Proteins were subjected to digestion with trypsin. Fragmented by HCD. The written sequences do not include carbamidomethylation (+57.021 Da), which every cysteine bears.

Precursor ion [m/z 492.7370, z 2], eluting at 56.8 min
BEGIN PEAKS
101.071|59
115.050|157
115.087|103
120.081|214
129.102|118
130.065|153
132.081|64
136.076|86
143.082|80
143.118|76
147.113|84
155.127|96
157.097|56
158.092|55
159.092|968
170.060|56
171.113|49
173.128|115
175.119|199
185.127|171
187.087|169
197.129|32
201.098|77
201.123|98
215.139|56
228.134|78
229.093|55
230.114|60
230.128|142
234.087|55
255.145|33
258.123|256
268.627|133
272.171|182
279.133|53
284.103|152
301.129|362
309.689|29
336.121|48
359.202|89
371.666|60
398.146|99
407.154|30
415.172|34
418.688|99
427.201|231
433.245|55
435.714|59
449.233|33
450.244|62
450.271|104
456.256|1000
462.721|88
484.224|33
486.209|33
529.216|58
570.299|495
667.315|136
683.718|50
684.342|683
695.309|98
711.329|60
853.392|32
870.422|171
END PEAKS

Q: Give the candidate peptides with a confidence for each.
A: [+43.0058]-AWNNPSPR [almost certain, 99%]

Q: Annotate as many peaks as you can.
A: 115.050 b(1), 158.092 y(1)-17, 159.092 immonium W, 175.119 y(1), 201.098 int(NN-28), 229.093 int(NN), 255.145 y(2)-17, 272.171 y(2), 301.129 b(2), 359.202 y(3), 398.146 b(3)-17, 415.172 b(3), 427.201 y(7)-17^2, 435.714 y(7)^2, 456.256 y(4), 484.224 prec-17^2, 529.216 b(4), 570.299 y(5), 667.315 y(6)-17, 684.342 y(6), 853.392 y(7)-17, 870.422 y(7)

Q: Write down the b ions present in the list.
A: b1, b2, b3 and b4.

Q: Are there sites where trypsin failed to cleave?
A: No missed cleavages.